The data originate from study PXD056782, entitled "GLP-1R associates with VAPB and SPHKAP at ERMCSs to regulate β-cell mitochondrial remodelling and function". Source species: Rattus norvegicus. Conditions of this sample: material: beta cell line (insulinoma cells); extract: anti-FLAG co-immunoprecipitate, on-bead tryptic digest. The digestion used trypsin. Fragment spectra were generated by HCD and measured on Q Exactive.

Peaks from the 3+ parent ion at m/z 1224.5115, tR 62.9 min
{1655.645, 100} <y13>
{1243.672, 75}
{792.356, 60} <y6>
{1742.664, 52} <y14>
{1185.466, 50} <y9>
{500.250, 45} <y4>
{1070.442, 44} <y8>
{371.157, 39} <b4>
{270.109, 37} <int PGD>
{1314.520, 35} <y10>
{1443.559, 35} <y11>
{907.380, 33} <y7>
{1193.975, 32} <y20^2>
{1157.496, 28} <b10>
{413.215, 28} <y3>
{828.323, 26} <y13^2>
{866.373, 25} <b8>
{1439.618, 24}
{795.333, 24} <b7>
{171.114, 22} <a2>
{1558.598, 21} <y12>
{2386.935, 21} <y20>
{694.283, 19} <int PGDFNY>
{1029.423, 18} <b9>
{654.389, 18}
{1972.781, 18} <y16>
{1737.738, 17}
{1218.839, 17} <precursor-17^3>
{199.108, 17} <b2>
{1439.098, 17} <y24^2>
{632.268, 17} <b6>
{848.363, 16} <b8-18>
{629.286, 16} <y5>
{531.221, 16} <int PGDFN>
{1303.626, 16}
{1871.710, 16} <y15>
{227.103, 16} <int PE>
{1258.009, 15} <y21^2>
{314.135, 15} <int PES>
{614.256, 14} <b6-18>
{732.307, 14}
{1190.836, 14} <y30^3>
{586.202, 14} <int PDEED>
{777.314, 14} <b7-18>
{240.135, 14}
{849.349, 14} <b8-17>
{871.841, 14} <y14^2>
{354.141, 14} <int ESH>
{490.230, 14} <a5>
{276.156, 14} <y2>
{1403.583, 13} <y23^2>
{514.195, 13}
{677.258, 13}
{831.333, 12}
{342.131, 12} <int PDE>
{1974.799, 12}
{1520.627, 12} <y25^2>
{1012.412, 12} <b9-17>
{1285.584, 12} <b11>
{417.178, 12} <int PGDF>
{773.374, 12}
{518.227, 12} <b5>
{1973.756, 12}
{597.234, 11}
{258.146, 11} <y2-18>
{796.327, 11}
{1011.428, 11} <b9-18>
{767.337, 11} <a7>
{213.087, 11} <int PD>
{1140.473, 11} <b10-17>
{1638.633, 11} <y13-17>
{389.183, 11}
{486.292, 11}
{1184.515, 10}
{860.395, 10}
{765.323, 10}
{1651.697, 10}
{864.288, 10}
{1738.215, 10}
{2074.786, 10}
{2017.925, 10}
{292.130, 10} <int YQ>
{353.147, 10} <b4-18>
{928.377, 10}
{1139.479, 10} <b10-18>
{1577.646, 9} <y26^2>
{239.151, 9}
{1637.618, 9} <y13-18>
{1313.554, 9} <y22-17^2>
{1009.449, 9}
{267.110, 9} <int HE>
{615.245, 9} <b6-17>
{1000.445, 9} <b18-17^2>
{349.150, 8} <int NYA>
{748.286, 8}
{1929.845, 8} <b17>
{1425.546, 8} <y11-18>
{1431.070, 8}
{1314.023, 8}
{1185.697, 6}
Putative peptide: TPGDFNYAYQKPESTTESPDEEDYDYESHEK
Conf.: confident
Error: +2.9 ppm
Cleavages seen: 25 of 30
Protein: Microtubule-associated protein 1B (Map1b, P15205)
Position in protein: 1857-1887
Protein's organism: Rattus norvegicus
Order not shown by the fragments: G3-D4, P12-T15, E30-K31